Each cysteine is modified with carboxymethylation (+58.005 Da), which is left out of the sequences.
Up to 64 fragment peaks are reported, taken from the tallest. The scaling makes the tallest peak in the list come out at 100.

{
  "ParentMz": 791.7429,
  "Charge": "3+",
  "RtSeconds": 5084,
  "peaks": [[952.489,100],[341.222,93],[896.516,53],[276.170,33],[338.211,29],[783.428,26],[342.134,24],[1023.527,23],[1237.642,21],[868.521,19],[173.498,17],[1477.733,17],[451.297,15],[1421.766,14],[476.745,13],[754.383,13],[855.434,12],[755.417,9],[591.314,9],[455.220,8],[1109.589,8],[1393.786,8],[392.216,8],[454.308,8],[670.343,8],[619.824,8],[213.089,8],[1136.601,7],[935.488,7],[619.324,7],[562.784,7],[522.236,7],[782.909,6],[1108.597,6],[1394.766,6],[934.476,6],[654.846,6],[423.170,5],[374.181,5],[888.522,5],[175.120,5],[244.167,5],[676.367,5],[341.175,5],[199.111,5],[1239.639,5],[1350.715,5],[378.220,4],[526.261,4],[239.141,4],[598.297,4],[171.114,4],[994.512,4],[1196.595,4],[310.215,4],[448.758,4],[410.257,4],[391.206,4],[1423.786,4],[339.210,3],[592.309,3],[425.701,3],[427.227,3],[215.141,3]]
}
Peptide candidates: {"GRPVP[+15.9949]M[+15.9949]LIPDELAPTYSLDTR": "80%", "GRP[+15.9949]VPM[+15.9949]LIPDELAPTYSLDTR": "5%"}
Neutral mass: 2372.207 Da
Labelled peaks, assuming the first: 952.489 (y8), 896.516 (b8), 276.170 (y2), 783.428 (b7), 342.134 (internal PDE), 1023.527 (y9), 1237.642 (b11), 868.521 (a8), 1477.733 (y13), 1421.766 (b13), 476.745 (y8^2+), 754.383 (y6), 855.434 (y7), 591.314 (y5), 455.220 (internal IPDE), 392.216 (b7^2+), 670.343 (b6), 619.824 (b11^2+ iso1), 213.089 (internal PD), 1136.601 (y10), 935.488 (b17^2+), 619.324 (b11^2+), 1108.597 (b10), 934.476 (y8-H2O), 374.181 (internal P[+15.9949]M[+15.9949]L), 175.120 (y1), 199.111 (internal PT), 1350.715 (b12), 526.261 (internal PDELA), 171.114 (internal PT-CO), 448.758 (b8^2+), 410.257 (b4)

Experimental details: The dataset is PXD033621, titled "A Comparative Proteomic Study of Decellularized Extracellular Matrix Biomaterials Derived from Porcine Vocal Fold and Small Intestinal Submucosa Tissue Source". The biological source of the sample is Sus scrofa. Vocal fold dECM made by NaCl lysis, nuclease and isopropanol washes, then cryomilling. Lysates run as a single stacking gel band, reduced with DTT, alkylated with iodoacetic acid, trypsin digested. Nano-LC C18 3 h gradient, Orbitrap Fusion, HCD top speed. Sample details: material: small intestinal submucosa; treatment: decellularized (commercial). Protease: trypsin. Data acquired on Orbitrap Fusion.